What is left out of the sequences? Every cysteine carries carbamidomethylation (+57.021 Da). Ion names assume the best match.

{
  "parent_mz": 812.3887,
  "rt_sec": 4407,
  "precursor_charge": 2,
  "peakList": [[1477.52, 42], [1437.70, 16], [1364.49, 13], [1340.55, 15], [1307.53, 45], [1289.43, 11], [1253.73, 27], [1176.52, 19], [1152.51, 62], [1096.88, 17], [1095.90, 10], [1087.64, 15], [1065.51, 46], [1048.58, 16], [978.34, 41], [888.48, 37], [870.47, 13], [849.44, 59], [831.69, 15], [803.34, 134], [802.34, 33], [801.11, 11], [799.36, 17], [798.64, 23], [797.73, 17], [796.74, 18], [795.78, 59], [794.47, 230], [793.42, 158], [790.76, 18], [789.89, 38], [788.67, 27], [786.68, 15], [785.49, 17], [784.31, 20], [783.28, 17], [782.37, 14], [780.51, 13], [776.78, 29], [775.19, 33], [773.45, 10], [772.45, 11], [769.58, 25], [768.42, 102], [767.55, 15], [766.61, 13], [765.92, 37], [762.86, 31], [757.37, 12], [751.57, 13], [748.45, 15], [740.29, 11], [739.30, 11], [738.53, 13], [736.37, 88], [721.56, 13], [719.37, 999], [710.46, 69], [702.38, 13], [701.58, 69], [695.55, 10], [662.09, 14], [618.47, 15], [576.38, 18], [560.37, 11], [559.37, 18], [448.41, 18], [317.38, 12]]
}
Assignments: y6 736.37, y7 849.44, y8 978.34, y9 1065.51, y10 1152.51, y11 1253.73, y13^2 719.37, y14^2 762.86, b8 775.19, b9 888.48, b12 1307.53, b14 1477.52, y13-18^2 710.46, p-18^2 803.34
Assignment: VSPSTSSELCQMGLK - firm, 99%
Elemental formula: C66H114N18O25S2
Precursor mass error: -1.0 ppm
Source protein: U3 small nucleolar RNA-associated protein 20 (UTP20, P35194)
Protein positions: 1947-1961
Protein's organism: Saccharomyces cerevisiae
Precursor neutral mass: 1622.763 Da
Residues whose order the peaks leave open: P3-S4, C10-M12, G13-L14

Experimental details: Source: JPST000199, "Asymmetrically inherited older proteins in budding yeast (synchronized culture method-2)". Taxon: Saccharomyces cerevisiae. Conditions of this sample: run type: fraction series; material: daughter cells; time: one synchronized cell cycle from virgin G1 cells; fraction: 11. Digestion of the proteins employed trypsin. Which instrument? LTQ Orbitrap. Fragment tolerance: 0.5 m/z.